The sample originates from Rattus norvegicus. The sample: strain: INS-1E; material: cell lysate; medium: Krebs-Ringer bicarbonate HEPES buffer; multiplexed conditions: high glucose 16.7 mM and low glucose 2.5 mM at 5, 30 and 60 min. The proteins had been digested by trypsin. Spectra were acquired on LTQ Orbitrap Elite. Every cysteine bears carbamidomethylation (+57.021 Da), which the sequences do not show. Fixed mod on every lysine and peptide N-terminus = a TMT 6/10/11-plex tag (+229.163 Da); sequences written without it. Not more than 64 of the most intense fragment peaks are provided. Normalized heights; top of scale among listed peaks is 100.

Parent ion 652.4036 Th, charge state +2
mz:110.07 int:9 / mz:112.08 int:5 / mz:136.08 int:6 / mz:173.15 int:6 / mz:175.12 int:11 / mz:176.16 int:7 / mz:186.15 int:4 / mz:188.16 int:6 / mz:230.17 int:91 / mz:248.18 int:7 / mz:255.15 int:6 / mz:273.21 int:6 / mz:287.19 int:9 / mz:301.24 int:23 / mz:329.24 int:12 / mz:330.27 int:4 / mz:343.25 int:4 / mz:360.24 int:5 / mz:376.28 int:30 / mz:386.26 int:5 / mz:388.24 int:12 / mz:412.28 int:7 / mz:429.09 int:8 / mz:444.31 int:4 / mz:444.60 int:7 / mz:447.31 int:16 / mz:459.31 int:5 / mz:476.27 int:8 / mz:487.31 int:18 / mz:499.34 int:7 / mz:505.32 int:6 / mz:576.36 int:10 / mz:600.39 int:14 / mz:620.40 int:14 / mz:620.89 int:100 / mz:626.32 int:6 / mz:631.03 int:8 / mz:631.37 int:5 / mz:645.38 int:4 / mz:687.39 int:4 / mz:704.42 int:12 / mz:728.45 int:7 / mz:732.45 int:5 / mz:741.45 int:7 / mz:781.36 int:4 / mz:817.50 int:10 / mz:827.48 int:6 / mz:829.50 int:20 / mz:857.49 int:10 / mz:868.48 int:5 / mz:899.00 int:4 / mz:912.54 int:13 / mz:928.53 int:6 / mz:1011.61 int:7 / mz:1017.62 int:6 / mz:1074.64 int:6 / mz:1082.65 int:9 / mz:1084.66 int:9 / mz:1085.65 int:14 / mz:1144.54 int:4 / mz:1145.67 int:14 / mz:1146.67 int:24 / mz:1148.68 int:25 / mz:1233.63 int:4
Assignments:
y1 +K	376.28
y2 +A	447.31
y3 +E	576.36
y4 +Q	704.42
y5 +L	817.50
y7 +TV	1017.62
b1 +G	287.19
b2 +T	388.24
b3 +V	487.31
b4 +L	600.39
b5 +Q	728.45
b6 +E	857.49
b7 +A	928.53
y4-NH3	687.39
a2	360.24
a3	459.31
a6	829.50
intact tag	230.17
Candidate peptides: {"GTVLQEAK": "high, 99%"}
Modifications: only the fixed ones
Error: +1.0 ppm
Intensity explained: 38%
Backbone bonds with an ion: 7 of 7
Protein: Scavenger receptor class B member 1 (Scarb1, P97943)
Residues: 501-508
Measured neutral mass: 1302.793 Da
Residues whose order the peaks leave open: none